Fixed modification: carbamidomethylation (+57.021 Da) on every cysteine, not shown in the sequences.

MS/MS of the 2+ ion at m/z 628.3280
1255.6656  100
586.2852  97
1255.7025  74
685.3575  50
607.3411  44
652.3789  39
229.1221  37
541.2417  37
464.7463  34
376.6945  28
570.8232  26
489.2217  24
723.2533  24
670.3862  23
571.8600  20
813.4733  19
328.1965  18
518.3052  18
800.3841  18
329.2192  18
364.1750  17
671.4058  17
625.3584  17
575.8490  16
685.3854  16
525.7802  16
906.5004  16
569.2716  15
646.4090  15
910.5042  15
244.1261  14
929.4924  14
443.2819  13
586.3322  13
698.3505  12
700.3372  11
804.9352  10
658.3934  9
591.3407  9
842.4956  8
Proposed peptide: DLVDKVPPGCR
Confidence: 99%
Mods: only the fixed ones
Intensity explained: 42%
Backbone bonds with an ion: 5 of 10
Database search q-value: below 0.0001
Order not fixed by the main ion series: D4-K5, P7-R11
Fragment matches:
1255.6656  100 (parent)
586.2852  97 (y5)
1255.7025  74 (?)
685.3575  50 (y6)
607.3411  44 (?)
652.3789  39 (b6-H2O)
229.1221  37 (b2)
541.2417  37 (?)
464.7463  34 (y8(2+))
376.6945  28 (?)
570.8232  26 (y10(2+))
489.2217  24 (?)
723.2533  24 (?)
670.3862  23 (b6)
571.8600  20 (?)
813.4733  19 (?)
328.1965  18 (b3)
518.3052  18 (?)
800.3841  18 (?)
329.2192  18 (?)
364.1750  17 (?)
671.4058  17 (?)
625.3584  17 (?)
575.8490  16 (?)
685.3854  16 (?)
525.7802  16 (?)
906.5004  16 (?)
569.2716  15 (?)
646.4090  15 (?)
910.5042  15 (?)
244.1261  14 (?)
929.4924  14 (?)
443.2819  13 (?)
586.3322  13 (?)
698.3505  12 (?)
700.3372  11 (?)
804.9352  10 (?)
658.3934  9 (?)
591.3407  9 (?)
842.4956  8 (?)

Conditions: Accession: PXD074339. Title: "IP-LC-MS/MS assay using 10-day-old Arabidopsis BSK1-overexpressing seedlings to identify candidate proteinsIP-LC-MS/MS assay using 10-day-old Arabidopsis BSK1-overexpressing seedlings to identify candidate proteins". The material is from Arabidopsis thaliana. Recorded for this sample: material: seedlings; time: 10 days; extract: anti-GFP immunoprecipitation. The proteins underwent trypsin digestion. Fragmentation by CID; spectra measured on timsTOF Pro.